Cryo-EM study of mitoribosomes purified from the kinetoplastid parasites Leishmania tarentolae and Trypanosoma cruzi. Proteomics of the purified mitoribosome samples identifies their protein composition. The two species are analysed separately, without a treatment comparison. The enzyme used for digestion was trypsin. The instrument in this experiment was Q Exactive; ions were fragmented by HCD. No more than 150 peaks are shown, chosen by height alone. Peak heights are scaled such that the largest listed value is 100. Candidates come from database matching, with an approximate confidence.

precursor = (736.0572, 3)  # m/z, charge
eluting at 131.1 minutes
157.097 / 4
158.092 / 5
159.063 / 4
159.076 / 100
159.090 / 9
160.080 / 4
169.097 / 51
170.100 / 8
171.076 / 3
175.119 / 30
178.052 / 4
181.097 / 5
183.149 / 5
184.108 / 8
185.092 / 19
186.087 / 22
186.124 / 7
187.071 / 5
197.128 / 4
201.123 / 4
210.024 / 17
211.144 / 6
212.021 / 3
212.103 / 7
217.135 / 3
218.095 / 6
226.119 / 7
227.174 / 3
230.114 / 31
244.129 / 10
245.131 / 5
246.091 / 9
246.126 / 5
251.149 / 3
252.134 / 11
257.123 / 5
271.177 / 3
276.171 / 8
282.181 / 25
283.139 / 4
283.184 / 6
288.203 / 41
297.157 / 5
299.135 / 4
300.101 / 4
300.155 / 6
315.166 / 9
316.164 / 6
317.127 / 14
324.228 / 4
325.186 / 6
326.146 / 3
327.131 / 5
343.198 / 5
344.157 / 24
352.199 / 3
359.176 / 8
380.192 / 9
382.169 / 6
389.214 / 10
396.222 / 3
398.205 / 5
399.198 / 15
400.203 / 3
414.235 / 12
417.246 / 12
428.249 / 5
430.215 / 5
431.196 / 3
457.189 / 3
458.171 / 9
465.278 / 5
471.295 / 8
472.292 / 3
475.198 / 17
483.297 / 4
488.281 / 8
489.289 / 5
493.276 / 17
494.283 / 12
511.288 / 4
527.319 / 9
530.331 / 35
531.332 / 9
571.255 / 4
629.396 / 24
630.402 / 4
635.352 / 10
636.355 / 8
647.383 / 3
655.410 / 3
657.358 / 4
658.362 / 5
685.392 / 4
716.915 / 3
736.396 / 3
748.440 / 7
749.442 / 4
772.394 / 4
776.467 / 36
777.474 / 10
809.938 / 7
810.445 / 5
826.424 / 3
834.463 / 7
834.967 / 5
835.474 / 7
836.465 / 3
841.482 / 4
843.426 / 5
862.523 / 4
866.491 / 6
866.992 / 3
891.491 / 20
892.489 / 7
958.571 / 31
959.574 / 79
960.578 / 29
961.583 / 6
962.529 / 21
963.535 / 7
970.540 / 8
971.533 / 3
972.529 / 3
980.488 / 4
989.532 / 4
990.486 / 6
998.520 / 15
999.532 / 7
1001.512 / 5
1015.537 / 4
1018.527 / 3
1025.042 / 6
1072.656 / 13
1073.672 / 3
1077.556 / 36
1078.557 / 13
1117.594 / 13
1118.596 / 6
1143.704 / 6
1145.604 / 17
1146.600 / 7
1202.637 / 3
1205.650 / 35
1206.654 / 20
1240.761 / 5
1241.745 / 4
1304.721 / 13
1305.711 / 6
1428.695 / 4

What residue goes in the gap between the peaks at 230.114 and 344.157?
The gap is 114.043, which matches asparagine (N), residue mass 114.043.

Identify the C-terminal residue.
That is arginine (R).

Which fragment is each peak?
158.092  y1-NH3
159.076  b2
160.080  b2 iso1
175.119  y1
186.087  int AN
187.071  int AD
212.103  b3-H2O
217.135  int ML-CO
218.095  int NM-CO
230.114  b3
244.129  int DK
245.131  int ML
246.091  int NM
257.123  int AAN
271.177  y2-NH3
288.203  y2
300.155  int LAD
315.166  int ADK
316.164  a4
317.127  int ANM
326.146  b4-H2O
327.131  b4-NH3
343.198  int DKV
344.157  b4
359.176  int NML
414.235  int ADKV
417.246  y3
428.249  int LADK
430.215  int ANML
431.196  int MLAD
457.189  b5-H2O
458.171  b5-NH3
471.295  int DKVK
475.198  b5
530.331  y4
531.332  y4 iso1
571.255  b6-NH3
629.396  y5
630.402  y5 iso1
716.915  y12^2+
776.467  y6
777.474  y6 iso1
809.938  y14^2+
810.445  y14^2+ iso1
866.491  y15^2+
866.992  y15^2+ iso1
891.491  y7
892.489  y7 iso1
962.529  y8
963.535  y8 iso1
1001.512  b10
1015.537  y18-H2O^2+
1077.556  y9
1078.557  y9 iso1
1205.650  y10
1206.654  y10 iso1
1304.721  y11

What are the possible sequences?
SAANMLADKVKDADFVLEIR
Confidence: very high, 99%
Likely also present: AGTPALPLLFVNQK (2+, m/z 734.93): y3 389.214, b5 398.205, y4 488.281, b6 511.288, y5 635.352, y6 748.440, y8 958.571